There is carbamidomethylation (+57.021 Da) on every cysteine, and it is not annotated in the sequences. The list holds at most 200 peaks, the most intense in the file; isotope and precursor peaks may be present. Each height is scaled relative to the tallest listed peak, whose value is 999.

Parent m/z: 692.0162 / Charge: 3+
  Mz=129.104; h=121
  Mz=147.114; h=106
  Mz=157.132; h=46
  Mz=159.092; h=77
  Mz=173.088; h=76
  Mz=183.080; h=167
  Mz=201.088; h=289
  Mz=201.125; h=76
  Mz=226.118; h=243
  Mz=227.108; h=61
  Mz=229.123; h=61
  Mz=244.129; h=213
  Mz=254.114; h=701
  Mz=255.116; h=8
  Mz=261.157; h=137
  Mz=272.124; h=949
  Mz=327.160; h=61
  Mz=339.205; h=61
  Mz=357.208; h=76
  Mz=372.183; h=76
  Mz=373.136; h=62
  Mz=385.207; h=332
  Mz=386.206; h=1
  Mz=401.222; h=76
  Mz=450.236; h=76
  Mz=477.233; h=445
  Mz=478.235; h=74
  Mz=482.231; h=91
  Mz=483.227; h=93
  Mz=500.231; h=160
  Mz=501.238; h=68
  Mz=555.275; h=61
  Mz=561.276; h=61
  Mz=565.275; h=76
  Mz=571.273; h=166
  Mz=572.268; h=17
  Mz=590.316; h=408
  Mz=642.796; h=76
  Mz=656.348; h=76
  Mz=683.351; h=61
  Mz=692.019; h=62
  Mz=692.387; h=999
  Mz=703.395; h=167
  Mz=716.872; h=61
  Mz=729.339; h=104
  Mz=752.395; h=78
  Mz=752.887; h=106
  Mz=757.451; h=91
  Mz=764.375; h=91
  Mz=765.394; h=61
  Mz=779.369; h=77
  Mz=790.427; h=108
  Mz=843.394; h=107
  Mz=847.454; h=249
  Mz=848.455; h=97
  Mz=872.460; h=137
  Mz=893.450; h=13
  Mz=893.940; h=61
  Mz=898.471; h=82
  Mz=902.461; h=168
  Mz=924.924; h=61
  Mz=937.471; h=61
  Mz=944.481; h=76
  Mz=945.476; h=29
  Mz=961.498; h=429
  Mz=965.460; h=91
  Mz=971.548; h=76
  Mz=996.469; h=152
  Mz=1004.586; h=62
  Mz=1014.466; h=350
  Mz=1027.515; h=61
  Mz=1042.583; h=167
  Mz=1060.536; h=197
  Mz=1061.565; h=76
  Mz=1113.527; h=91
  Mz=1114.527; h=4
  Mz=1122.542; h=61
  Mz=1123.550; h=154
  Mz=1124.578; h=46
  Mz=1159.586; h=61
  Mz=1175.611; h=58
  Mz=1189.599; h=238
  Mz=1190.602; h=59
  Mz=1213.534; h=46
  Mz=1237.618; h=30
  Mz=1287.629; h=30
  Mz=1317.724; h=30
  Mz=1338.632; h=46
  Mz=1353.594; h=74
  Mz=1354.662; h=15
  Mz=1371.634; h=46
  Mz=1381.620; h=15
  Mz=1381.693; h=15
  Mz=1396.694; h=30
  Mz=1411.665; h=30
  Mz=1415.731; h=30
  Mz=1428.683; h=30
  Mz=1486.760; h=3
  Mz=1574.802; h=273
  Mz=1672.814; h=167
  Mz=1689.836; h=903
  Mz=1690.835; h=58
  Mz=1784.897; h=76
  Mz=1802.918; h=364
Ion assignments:
* 147.114 = y1
* 261.157 = y2
* 477.233 = y4
* 590.316 = y5
* 703.395 = y6
* 790.427 = y7
* 847.454 = y8
* 961.498 = y9
* 1189.599 = y11
* 1317.724 = y12
* 716.872 = y13++
* 752.395 = y14++
* 1574.802 = y15
* 1689.836 = y16
* 1802.918 = y17
* 937.471 = y18++
* 201.088 = b2
* 272.124 = b3
* 385.207 = b4
* 500.231 = b5
* 571.273 = b6
* 1014.466 = b10
* 1113.527 = b11
* 642.796 = b13++
* 1371.634 = b14
* 129.104 = y1-H2O
* 372.183 = y3-H2O
* 944.481 = y9-NH3
* 1415.731 = y13-NH3
* 1486.760 = y14-NH3
* 1672.814 = y16-NH3
* 1784.897 = y17-H2O
* 893.450 = y17-NH3++
* 183.080 = b2-H2O
* 254.114 = b3-H2O
* 482.231 = b5-H2O
* 996.469 = b10-H2O
* 244.129 = a3
* 692.019 = precursor+++
* 201.125 = internal SL
* 373.136 = internal DAAD
* 386.206 = internal AADK
* 255.116 = b3-H2O iso1
* 478.235 = y4 iso1
* 501.238 = b5 iso1
* 848.455 = y8 iso1
* 945.476 = y9-NH3 iso1
* 1114.527 = b11 iso1
* 1190.602 = y11 iso1
* 1690.835 = y16 iso1
Candidate: [+42.0106]-GTAIDAADKEVNGSLLSENK
Conf.: 99%
Elemental formula: C86H144N24O35
Intensity explained: 64%
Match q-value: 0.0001
Source protein: adenylate kinase (CEY00_Acc17174, A0A2R6QL16)
Measured neutral mass: 2073.027 Da
Stretches of unproven order: G1-T2, S17-E18

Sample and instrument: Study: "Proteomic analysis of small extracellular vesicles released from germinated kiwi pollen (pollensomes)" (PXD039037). Organism: Actinidia chinensis. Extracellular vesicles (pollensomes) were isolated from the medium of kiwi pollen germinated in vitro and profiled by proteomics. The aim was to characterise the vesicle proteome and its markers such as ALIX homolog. Sample details: material: extracellular vesicles from pollen; treatment: germinated pollen; medium: germination medium (10% sucrose, boric acid, calcium nitrate). For digestion, trypsin was used. Acquisition instrument: TripleTOF 6600.